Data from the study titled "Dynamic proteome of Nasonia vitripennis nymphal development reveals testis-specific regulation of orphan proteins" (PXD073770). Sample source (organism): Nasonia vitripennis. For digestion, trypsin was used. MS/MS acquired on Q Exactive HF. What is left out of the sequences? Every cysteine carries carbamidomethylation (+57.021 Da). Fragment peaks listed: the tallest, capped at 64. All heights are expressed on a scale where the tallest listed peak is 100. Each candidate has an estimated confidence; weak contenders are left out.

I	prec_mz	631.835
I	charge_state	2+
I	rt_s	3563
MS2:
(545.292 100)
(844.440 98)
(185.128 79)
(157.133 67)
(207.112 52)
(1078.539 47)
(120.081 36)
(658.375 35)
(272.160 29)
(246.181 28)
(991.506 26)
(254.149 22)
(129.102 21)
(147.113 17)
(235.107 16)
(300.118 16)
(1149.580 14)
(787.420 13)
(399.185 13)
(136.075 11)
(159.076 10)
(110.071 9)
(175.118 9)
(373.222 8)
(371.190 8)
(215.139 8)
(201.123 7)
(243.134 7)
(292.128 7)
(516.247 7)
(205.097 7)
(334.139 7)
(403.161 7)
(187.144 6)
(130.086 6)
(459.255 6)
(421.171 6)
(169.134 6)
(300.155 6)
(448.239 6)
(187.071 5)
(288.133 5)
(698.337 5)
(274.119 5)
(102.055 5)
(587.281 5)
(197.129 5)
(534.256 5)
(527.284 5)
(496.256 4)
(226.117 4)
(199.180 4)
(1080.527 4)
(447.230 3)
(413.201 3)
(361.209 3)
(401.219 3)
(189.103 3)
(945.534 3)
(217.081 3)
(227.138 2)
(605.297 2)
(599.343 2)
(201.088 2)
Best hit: LASFGELPSDVK, probability 0.99
Mods: none | Elemental formula: C57H91N13O19 | Theoretical neutral mass: 1261.6554 Da | Matched intensity: 86% | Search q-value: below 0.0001 | Organism: Nasonia vitripennis | Measured neutral mass: 1261.655 Da | Stretches of unproven order: none
Peak identities: y1 = 147.11, y2 = 246.18, y3 = 361.21, y4 = 448.24, y5 = 545.29, y6 = 658.38, y7 = 787.42, y8 = 844.44, y9 = 991.51, y9++ = 496.26, y10 = 1078.54, y11 = 1149.58, b2 = 185.13, b3 = 272.16, b6 = 605.30, y1-H2O = 129.10, y1-NH3 = 130.09, y5-H2O = 527.28, b3-H2O = 254.15, b4-H2O = 401.22, b6-H2O = 587.28, a2 = 157.13, int. AS = 159.08, int. GE = 187.07, int. FG = 205.10, int. SF-CO = 207.11, int. EL-CO = 215.14, int. SF = 235.11, int. EL = 243.13, int. SFG-H2O = 274.12, int. SFG = 292.13, int. PSD = 300.12, int. GEL = 300.16, int. FGE = 334.14, int. PSDV = 399.19, int. LPSD = 413.20, int. SFGE = 421.17, imm(E) = 102.06, imm(F) = 120.08